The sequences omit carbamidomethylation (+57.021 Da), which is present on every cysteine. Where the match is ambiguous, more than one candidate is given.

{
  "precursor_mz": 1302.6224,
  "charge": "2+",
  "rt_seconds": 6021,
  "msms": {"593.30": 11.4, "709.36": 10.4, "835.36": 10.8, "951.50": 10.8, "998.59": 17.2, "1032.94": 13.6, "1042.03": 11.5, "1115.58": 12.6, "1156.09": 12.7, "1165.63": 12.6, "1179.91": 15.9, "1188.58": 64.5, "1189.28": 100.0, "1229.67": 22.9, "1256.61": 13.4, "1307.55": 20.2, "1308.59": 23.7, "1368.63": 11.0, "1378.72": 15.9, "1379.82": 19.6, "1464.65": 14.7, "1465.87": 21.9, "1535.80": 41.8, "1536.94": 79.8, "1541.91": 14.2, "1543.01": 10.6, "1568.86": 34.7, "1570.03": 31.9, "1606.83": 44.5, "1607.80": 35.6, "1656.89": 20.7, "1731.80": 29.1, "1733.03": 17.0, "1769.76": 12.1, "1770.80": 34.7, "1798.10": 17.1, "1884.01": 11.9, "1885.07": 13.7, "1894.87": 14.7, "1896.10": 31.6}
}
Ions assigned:
835.36,y7
998.59,y8 +Y
1568.86,y14
1731.80,y15 +Y
1894.87,y16 +Y
1188.58,y21++
1464.65,b13
1535.80,b14 +A
1606.83,b15 +A
1769.76,b16 +Y
1884.01,b17 +N
593.30,y5 or b6-H2O
1570.03,y14 isotope
1607.80,b15 isotope
1885.07,b17 isotope
Proposed sequence: IDPTSPVYYSNRAAAYNQLGQFE - very likely, 90%
Chemical formula: C117H170N30O38
Precursor mass error: +0.4 ppm
Bonds covered: 9 of 22
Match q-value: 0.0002
Taxon: Schizosaccharomyces pombe

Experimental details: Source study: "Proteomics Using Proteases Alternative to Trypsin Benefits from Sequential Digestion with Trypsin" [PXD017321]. Sampled organism(s): Schizosaccharomyces pombe OY26. The sample: strain: oy26; material: whole cell lysate; extract: in-gel digest with GluC. The sample was digested using Glu-C. Note that the data were acquired on LTQ Orbitrap Elite with CID fragmentation. Low-resolution MS/MS; allow 0.5 m/z on fragment masses.